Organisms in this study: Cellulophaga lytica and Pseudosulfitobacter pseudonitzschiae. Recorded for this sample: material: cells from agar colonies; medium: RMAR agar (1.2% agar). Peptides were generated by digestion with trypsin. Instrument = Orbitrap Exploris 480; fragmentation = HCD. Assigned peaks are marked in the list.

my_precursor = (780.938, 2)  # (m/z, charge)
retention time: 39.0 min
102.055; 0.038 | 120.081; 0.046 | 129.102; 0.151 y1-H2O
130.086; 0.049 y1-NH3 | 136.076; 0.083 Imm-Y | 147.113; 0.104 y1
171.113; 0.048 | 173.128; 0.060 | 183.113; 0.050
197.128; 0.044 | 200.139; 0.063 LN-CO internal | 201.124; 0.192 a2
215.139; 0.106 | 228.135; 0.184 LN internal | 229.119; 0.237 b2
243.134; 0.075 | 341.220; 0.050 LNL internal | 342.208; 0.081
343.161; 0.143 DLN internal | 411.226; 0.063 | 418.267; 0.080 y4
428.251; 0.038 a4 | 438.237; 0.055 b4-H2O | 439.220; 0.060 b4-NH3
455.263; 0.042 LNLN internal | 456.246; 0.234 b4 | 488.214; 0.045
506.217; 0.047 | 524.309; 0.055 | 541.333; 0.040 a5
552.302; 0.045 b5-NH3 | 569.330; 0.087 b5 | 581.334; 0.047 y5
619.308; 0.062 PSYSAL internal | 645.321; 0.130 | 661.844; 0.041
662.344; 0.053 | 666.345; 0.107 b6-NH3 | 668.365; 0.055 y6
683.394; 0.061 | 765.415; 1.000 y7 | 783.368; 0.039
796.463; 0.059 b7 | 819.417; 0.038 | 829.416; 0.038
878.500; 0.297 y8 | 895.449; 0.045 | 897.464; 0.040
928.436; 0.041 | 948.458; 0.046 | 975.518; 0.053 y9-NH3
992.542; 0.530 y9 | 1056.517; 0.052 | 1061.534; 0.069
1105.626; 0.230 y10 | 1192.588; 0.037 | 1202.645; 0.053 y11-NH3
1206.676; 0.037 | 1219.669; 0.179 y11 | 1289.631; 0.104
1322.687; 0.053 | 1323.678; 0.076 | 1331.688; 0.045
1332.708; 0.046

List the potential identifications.
IDLNLNLPSYSALK (secure, 99%)
Further peaks fit a co-eluting peptide: GLTPMLEWWDGKK (2+), giving b2 (171.113), y6 (819.417), y7 (948.458), y9 (1192.588), y10 (1289.631)